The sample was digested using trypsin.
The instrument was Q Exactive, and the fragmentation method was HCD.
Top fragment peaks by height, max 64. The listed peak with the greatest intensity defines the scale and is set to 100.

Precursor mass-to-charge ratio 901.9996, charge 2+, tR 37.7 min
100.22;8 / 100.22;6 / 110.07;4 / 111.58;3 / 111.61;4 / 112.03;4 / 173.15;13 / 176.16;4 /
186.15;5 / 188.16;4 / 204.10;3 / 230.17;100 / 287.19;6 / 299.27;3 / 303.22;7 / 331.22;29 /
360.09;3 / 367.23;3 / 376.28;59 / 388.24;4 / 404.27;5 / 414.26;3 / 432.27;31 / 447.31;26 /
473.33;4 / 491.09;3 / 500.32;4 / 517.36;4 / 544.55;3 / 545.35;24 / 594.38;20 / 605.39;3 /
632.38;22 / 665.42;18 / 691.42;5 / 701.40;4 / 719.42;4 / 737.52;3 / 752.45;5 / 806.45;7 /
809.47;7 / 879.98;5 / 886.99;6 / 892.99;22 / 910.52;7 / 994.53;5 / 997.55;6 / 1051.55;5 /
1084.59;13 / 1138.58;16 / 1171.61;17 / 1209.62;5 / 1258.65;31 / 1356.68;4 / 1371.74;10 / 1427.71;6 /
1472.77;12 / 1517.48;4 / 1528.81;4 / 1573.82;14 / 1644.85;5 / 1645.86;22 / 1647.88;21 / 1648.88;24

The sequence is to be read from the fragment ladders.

The precursor, m/z 901.9996 with charge state 2+, has neutral mass 1801.985 Da.

Start at 19.018 (water plus a proton) and follow the y series from the C-terminus:
y1 376.28: +357.26 = K(+229.16)
y2 447.31: +71.03 = A
y3 594.38: +147.07 = F
y4 665.42: +71.04 = A
y5 752.45: +87.03 = S
y6 809.47: +57.02 = G
y7 910.52: +101.05 = T
y8 997.55: +87.03 = S
y9 1084.59: +87.04 = S
y10 1171.61: +87.02 = S
y11 1258.65: +87.04 = S
y12 1371.74: +113.09 = L/I
y13 1472.77: +101.03 = T
The gap from the last y ion to the whole peptide (MH+) is 330.22, which corresponds to T with the terminal +229.16

b ladder (N-terminus first), start = proton (1.007):
b1 331.22: +330.21 = T with the terminal +229.16
b2 432.27: +101.05 = T
b3 545.35: +113.08 = L/I
b4 632.38: +87.03 = S
b5 719.42: +87.04 = S
b6 806.45: +87.03 = S
b8 994.53: +188.08 = maybe G + M, or S + T; order not shown
b9 1051.55: +57.02 = G
b10 1138.58: +87.03 = S
b11 1209.62: +71.04 = A
b12 1356.68: +147.06 = F
b13 1427.71: +71.03 = A
Interval from the last b ion to the full peptide (MH+ less H2O): 357.27 = K(+229.16)

Peptide matched to the spectrum: [+229.1629]-TTLSSSSTGSAFAK[+229.1629], computed mass 1801.983 Da. The masses do not tell L from I, so that choice is not read from the ladders.

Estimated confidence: 99%
Explained peaks: whole tag = 230.17, y1 = 376.28, b2 = 432.27, y11 = 1258.65, b1 = 331.22, y2 = 447.31, b3 = 545.35, precursor-H2O++ = 892.99, b4 = 632.38, y3 = 594.38, y4 = 665.42, y10 = 1171.61, b10 = 1138.58, y9 = 1084.59, y13 = 1472.77, y12 = 1371.74, y6 = 809.47, a1 = 303.22, b6 = 806.45, y7 = 910.52, b13 = 1427.71, y8 = 997.55, a2 = 404.27, b11 = 1209.62, b9 = 1051.55, b8 = 994.53, y5 = 752.45, a5 = 691.42, b5 = 719.42, a3 = 517.36, b12 = 1356.68, b5-H2O = 701.40, b2-H2O = 414.26